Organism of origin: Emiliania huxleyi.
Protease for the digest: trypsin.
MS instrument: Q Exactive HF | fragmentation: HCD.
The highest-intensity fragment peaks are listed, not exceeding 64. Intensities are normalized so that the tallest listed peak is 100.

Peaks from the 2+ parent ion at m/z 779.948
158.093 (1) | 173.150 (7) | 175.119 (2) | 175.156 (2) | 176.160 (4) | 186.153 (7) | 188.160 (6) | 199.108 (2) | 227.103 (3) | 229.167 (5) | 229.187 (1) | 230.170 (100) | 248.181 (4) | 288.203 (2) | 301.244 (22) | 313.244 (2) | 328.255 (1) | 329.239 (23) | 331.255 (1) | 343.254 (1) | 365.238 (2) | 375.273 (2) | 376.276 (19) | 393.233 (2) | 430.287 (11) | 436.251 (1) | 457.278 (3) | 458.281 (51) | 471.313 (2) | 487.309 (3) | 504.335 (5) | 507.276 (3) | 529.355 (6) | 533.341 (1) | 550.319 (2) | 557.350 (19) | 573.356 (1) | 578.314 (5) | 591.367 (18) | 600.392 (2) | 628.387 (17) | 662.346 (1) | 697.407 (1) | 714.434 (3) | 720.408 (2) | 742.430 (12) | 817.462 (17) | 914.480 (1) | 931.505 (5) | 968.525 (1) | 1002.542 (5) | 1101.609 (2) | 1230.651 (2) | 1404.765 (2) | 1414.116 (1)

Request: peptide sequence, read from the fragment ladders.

A precursor at m/z 779.948 with charge 2+ means a neutral mass of 1557.881 Da.

The y series is read from the C-terminus and starts from water plus a proton (19.018):
y1 376.276: +357.258 = K(+229.16)
y2 504.335: +128.059 = Q
y3 591.367: +87.032 = S
y4 720.408: +129.041 = E
y5 817.462: +97.054 = P
y6 931.505: +114.043 = N
y7 1002.542: +71.037 = A
y8 1101.609: +99.067 = V
y9 1230.651: +129.042 = E
From the final y ion to the whole peptide (MH+): 328.24 = V with the terminal +229.16

The b series is read from the N-terminus and starts from a proton (1.007):
b1 329.239: +328.232 = V with the terminal +229.16
b2 458.281: +129.042 = E
b3 557.350: +99.069 = V
b4 628.387: +71.037 = A
b5 742.430: +114.043 = N
b7 968.525: +226.095 = tentatively E + P, order unknown
How far from the last b ion to MH+ minus water? 572.35 = a gap (residues unknown)

matched_peptide = (+229.16)-VEVANPESQK(+229.16); calculated_mass = 1557.877 Da.

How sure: high, 99%
Assigned peaks: 230.170 (tag ion); 458.281 (b2); 329.239 (b1); 301.244 (a1); 557.350 (b3); 376.276 (y1); 591.367 (y3); 817.462 (y5); 628.387 (b4); 742.430 (b5); 430.287 (a2); 529.355 (a3); 1002.542 (y7); 504.335 (y2); 931.505 (y6); 714.434 (a5); 227.103 (int PE); 487.309 (y2-17); 1101.609 (y8); 1230.651 (y9); 600.392 (a4); 720.408 (y4); 199.108 (int PE-28); 968.525 (b7); 914.480 (y6-17); 573.356 (y3-18)